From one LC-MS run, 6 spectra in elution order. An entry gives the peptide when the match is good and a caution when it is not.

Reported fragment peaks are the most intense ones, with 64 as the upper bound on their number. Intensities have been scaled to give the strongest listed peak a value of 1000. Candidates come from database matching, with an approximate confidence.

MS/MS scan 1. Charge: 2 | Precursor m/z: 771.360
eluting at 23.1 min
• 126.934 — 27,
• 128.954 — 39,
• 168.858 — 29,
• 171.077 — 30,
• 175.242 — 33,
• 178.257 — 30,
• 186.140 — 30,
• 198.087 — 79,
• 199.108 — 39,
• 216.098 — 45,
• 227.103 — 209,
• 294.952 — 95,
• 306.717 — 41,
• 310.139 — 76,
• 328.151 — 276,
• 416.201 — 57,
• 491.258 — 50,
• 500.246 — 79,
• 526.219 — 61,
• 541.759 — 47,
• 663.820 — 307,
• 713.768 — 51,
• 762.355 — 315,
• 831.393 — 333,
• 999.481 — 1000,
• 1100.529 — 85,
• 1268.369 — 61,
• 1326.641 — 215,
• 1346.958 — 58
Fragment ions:
* 491.258 = y4
* 831.393 = y7
* 416.201 = y7^2
* 999.481 = y9
* 500.246 = y9^2
* 1100.529 = y10
* 1326.641 = y12
* 663.820 = y12^2
* 216.098 = b2
* 541.759 = y10-H2O^2
* 198.087 = b2-H2O
* 526.219 = b5-NH3
* 762.355 = parent-H2O^2
* 199.108 = TP internal
* 227.103 = PE internal
* 310.139 = PET-H2O internal
* 328.151 = PET internal
Best match: QSPETPAPQN[Deamidated]QTSR
P(correct): 70%
Other candidates: QSPETPAPQ[Deamidated]NQTSR - 15%

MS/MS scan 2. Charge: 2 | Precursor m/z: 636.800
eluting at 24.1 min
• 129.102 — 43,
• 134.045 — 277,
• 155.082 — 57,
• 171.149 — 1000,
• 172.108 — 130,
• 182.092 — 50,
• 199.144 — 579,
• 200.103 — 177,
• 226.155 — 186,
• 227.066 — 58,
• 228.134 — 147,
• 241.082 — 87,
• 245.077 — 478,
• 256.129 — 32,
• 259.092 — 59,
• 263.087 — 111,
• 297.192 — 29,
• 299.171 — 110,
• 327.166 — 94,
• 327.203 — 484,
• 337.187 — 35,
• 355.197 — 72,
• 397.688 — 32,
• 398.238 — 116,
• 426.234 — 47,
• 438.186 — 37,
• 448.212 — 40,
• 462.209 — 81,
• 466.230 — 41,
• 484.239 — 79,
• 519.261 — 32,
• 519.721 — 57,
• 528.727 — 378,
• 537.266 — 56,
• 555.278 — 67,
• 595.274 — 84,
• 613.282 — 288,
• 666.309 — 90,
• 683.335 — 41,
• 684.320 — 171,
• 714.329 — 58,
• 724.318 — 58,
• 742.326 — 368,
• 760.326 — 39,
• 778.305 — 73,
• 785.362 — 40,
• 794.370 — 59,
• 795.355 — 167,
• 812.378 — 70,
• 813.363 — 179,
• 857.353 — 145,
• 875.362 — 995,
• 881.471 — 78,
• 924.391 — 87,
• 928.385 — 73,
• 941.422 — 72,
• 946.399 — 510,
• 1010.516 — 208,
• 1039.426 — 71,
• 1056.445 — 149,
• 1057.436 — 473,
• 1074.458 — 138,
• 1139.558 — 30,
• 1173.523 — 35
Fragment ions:
* 134.045 = y1
* 263.087 = y2
* 778.305 = y6
* 875.362 = y7
* 438.186 = y7^2
* 946.399 = y8
* 1074.458 = y9
* 1173.523 = y10
* 199.144 = b2
* 327.203 = b3
* 398.238 = b4
* 881.471 = b8
* 1010.516 = b9
* 1139.558 = b10
* 245.077 = y2-H2O
* 857.353 = y7-H2O
* 928.385 = y8-H2O
* 1056.445 = y9-H2O
* 1057.436 = y9-NH3
* 528.727 = y9-H2O^2
* 171.149 = a2
* 172.108 = QA-CO internal
* 200.103 = QA internal
* 226.155 = PK internal
* 228.134 = VQ internal
* 241.082 = EE-H2O internal
* 259.092 = EE internal
* 297.192 = APK internal
* 299.171 = VQA internal
* 337.187 = PKE-H2O internal
* 355.197 = PKE internal
* 426.234 = APKE internal
* 484.239 = PKEE internal
* 613.282 = PKEEE internal
* 742.326 = PKEEEE internal
Best match: VVQAPKEEEED
P(correct): 99%
Other candidates: -
Modified residues: none | Explained intensity: 80% | Residues the ladder does not order: K6-E8

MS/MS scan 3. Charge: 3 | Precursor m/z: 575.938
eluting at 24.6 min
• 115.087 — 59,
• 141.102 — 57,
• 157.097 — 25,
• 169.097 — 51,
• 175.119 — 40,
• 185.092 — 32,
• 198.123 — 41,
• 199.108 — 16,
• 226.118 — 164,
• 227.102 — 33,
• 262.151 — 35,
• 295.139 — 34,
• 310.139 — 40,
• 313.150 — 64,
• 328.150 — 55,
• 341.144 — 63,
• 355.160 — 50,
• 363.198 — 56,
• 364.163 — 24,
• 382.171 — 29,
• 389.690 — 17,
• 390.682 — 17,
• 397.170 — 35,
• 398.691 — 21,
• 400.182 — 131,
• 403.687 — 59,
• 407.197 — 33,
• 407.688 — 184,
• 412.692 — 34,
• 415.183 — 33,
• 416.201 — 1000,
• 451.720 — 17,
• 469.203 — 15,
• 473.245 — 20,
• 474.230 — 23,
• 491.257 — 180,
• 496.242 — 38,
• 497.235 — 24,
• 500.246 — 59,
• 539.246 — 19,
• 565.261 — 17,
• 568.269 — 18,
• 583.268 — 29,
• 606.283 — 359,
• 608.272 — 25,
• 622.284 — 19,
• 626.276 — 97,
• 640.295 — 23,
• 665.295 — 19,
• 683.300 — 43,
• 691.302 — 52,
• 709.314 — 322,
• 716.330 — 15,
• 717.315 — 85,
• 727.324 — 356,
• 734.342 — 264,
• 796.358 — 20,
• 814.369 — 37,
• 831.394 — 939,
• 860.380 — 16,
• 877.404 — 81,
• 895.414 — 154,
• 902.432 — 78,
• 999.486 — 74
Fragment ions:
* 175.119 = y1
* 262.151 = y2
* 363.198 = y3
* 491.257 = y4
* 606.283 = y5
* 734.342 = y6
* 831.394 = y7
* 416.201 = y7^2
* 902.432 = y8
* 451.720 = y8^2
* 999.486 = y9
* 500.246 = y9^2
* 185.092 = b2
* 313.150 = b3
* 400.182 = b4
* 497.235 = b5
* 626.276 = b6
* 727.324 = b7
* 895.414 = b9
* 473.245 = y4-H2O
* 474.230 = y4-NH3
* 716.330 = y6-H2O
* 717.315 = y6-NH3
* 814.369 = y7-NH3
* 407.197 = y7-H2O^2
* 407.688 = y7-NH3^2
* 295.139 = b3-H2O
* 382.171 = b4-H2O
* 608.272 = b6-H2O
* 709.314 = b7-H2O
* 877.404 = b9-H2O
* 157.097 = a2
* 141.102 = PA-CO internal
* 169.097 = PA internal
* 198.123 = PQ-CO internal
* 199.108 = TP internal
* 226.118 = PQ internal
* 227.102 = PE internal
* 310.139 = PET-H2O internal
* 328.150 = PET internal
* 341.144 = PQN[Deamidated] internal
* 415.183 = SPET internal
* 469.203 = PQN[Deamidated]Q internal
* 496.242 = PETPA internal
* 539.246 = PQSPE internal
* 640.295 = PQSPET internal
Best match: SPQSPETPAPQN[Deamidated]QTSR
P(correct): 98%
Other candidates: -
Modified residues: deamidation on N12 | Explained intensity: 91% | Residues the ladder does not order: S1-P2

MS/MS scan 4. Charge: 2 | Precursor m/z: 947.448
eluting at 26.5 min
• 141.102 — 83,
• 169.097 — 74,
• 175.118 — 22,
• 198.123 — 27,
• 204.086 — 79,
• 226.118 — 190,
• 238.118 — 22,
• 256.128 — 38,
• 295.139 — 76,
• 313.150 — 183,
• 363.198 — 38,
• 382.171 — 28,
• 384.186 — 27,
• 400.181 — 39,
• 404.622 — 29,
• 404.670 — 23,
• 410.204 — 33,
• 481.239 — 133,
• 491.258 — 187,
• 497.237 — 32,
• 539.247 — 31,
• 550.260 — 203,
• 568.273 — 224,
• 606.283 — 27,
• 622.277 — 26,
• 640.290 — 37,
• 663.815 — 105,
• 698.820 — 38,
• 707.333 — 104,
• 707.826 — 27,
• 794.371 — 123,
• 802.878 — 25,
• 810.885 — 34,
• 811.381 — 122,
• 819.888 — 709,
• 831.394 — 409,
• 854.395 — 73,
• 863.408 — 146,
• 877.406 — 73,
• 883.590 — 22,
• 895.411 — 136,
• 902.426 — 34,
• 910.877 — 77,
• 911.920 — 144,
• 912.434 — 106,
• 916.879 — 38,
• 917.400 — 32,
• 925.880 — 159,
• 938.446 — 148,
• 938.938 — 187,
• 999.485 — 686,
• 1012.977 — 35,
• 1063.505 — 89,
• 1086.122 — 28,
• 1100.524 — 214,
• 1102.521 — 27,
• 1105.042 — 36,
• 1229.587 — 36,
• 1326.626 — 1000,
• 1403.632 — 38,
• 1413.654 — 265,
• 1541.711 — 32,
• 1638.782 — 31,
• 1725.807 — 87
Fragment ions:
* 175.118 = y1
* 363.198 = y3
* 491.258 = y4
* 606.283 = y5
* 831.394 = y7
* 902.426 = y8
* 999.485 = y9
* 1100.524 = y10
* 1229.587 = y11
* 1326.626 = y12
* 663.815 = y12^2
* 1413.654 = y13
* 707.333 = y13^2
* 1541.711 = y14
* 1638.782 = y15
* 819.888 = y15^2
* 1725.807 = y16
* 863.408 = y16^2
* 911.920 = y17^2
* 169.097 = b2
* 256.128 = b3
* 481.239 = b5
* 568.273 = b6
* 794.371 = b8
* 895.411 = b9
* 1063.505 = b11
* 1403.632 = b14
* 698.820 = y13-NH3^2
* 810.885 = y15-H2O^2
* 811.381 = y15-NH3^2
* 854.395 = y16-H2O^2
* 238.118 = b3-H2O
* 550.260 = b6-H2O
* 877.406 = b9-H2O
* 141.102 = a2
* 938.446 = parent-H2O^2
* 938.938 = parent-NH3^2
* 198.123 = PQ-CO internal
* 226.118 = PQ internal
* 295.139 = SPQ-H2O internal
* 313.150 = SPQ internal
* 400.181 = SPQS internal
* 410.204 = PSPQ internal
* 497.237 = PSPQS internal
* 539.247 = PQSPE internal
* 640.290 = PQSPET internal
Best match: APSPQSPETPAPQN[Deamidated]QTSR
P(correct): 98%
Other candidates: -
Modified residues: deamidation on N14 | Explained intensity: 89% | Residues the ladder does not order: P12-Q13, T16-S17

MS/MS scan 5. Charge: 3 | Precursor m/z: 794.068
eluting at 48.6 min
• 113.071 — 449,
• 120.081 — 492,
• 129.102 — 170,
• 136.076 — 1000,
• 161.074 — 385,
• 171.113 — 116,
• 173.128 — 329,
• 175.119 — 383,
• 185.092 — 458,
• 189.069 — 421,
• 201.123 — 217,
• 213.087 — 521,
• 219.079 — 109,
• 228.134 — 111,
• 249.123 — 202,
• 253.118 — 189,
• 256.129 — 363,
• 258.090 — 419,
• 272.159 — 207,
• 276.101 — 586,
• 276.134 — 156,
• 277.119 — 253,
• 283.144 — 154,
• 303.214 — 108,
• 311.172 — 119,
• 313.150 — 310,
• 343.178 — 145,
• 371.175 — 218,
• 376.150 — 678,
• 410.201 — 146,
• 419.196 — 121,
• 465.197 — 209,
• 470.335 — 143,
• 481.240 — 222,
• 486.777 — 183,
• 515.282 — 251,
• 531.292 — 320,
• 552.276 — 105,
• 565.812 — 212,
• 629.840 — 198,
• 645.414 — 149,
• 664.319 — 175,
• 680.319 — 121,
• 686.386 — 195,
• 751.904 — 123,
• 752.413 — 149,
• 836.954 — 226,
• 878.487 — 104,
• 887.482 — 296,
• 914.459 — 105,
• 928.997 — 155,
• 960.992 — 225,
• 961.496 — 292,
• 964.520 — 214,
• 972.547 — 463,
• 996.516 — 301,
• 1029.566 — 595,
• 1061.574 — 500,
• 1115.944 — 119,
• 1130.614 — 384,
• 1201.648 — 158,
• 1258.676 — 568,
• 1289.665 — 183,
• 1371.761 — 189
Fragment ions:
* 175.119 = y1
* 303.214 = y2
* 972.547 = y8
* 486.777 = y8^2
* 1029.566 = y9
* 515.282 = y9^2
* 1130.614 = y10
* 565.812 = y10^2
* 1201.648 = y11
* 1258.676 = y12
* 629.840 = y12^2
* 1371.761 = y13
* 686.386 = y13^2
* 751.904 = y14^2
* 836.954 = y16^2
* 887.482 = y17^2
* 960.992 = y18^2
* 996.516 = y19^2
* 189.069 = b2
* 276.101 = b3
* 928.997 = y18-CH4SO^2
* 964.520 = y19-CH4SO^2
* 258.090 = b3-H2O
* 371.175 = b4-H2O
* 161.074 = a2
* 171.113 = GL internal
* 173.128 = SL-CO internal
* 201.123 = SL internal
* 219.079 = MS internal
* 256.129 = TGP internal
* 272.159 = SLA internal
* 419.196 = SLAM[Oxidation] internal
* 752.413 = y14^2 13C
* 961.496 = y18^2 13C
Best match: GMSLAM[Oxidation]TGLMLGATGPTETQIKR
P(correct): 99%
Other candidates: -
Modified residues: oxidation on M6 | Explained intensity: 54% | Residues the ladder does not order: G1-M2, G8-L9, P16-I21

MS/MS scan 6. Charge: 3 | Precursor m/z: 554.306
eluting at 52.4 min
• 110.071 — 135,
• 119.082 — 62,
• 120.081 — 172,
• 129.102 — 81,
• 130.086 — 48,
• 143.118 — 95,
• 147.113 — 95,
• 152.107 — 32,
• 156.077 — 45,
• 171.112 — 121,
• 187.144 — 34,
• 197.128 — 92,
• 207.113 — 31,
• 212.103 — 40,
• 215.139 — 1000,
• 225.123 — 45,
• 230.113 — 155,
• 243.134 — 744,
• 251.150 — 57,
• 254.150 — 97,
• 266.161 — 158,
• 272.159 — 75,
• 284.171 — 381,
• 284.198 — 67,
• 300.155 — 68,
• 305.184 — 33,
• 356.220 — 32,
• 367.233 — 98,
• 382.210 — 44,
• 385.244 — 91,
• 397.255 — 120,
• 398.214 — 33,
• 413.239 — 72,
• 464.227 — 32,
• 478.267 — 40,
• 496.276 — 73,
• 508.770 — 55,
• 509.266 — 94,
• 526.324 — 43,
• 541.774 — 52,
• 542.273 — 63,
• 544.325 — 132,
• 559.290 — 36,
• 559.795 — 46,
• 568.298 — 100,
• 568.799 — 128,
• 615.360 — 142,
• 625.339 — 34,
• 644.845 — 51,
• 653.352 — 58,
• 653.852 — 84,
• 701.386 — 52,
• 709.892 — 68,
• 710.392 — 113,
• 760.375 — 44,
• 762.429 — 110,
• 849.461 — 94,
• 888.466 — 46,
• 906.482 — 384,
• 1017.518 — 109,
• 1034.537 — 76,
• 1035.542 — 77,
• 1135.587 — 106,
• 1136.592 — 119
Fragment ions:
* 147.113 = y1
* 284.171 = y2
* 397.255 = y3
* 544.325 = y4
* 615.360 = y5
* 762.429 = y6
* 849.461 = y7
* 906.482 = y8
* 1034.537 = y9
* 1135.587 = y10
* 568.298 = y10^2
* 653.352 = y12^2
* 709.892 = y13^2
* 243.134 = b2
* 356.220 = b3
* 413.239 = b4
* 526.324 = b5
* 129.102 = y1-H2O
* 130.086 = y1-NH3
* 266.161 = y2-H2O
* 888.466 = y8-H2O
* 1017.518 = y9-NH3
* 508.770 = y9-H2O^2
* 509.266 = y9-NH3^2
* 559.290 = y10-H2O^2
* 225.123 = b2-H2O
* 215.139 = a2
* 385.244 = a4
* 143.118 = LG-CO internal
* 171.112 = LG internal
* 212.103 = TQ-H2O internal
* 230.113 = TQ internal
* 251.150 = IH internal
* 254.150 = GLT-H2O internal
* 272.159 = GLT internal
* 284.198 = LGL internal
* 300.155 = ELG internal
* 110.071 = Imm-H
* 120.081 = Imm-F
* 559.795 = y10-H2O^2 13C
* 568.799 = y10^2 13C
* 653.852 = y12^2 13C
* 710.392 = y13^2 13C
* 1035.542 = y9 13C
* 1136.592 = y10 13C
Best match: LELGLTQGSFAFIHK
P(correct): 99%
Other candidates: -
Modified residues: none | Explained intensity: 87% | Residues the ladder does not order: L1-E2

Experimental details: Derived from Homo sapiens. Fragmentation type: HCD.